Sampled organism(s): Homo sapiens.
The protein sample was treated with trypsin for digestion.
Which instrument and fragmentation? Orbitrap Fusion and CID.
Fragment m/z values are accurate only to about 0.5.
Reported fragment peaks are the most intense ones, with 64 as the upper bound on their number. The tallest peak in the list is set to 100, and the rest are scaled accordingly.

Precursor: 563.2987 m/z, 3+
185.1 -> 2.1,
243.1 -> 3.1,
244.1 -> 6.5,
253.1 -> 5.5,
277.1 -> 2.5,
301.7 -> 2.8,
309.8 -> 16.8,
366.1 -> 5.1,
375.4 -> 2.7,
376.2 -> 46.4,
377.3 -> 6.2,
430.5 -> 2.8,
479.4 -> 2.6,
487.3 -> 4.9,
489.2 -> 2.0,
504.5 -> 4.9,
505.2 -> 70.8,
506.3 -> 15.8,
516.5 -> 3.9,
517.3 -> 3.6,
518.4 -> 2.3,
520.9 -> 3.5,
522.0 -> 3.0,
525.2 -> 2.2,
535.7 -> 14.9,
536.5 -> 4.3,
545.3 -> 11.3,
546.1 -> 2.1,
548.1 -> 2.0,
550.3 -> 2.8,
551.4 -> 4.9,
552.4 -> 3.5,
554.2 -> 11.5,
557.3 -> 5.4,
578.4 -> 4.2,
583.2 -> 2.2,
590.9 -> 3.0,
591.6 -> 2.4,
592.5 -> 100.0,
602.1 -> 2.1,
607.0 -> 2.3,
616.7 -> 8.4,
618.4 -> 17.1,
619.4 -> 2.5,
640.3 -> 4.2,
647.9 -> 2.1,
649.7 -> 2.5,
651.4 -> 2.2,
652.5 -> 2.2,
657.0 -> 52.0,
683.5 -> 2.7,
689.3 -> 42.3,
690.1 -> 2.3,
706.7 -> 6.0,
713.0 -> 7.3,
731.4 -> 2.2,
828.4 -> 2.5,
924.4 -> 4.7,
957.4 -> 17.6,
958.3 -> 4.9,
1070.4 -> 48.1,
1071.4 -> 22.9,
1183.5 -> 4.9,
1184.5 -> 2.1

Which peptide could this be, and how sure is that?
{"IYIDC[+57.0215]YEIIEK[+229.1629]": "99%"}

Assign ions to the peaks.
277.1: b2
309.8: y3++
376.2: y1
377.3: y1 isotope
505.2: y2 or b4
535.7: b8++
592.5: y7++ or b9++
618.4: y3
619.4: y3 isotope
657.0: b10++
731.4: y4
828.4: b6
957.4: b7
958.3: b7 isotope
1070.4: b8
1071.4: b8 isotope

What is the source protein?
Collagen alpha-1(XII) chain (COL12A1, Q99715), residues 2662 to 2672.

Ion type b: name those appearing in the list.
b2, b6, b7, b8 and b10.

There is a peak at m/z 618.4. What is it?
The peak at m/z 618.4 is y3: the last 3 residues (IEK), charge 1+.

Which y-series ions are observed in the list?
y1, y3 and y4.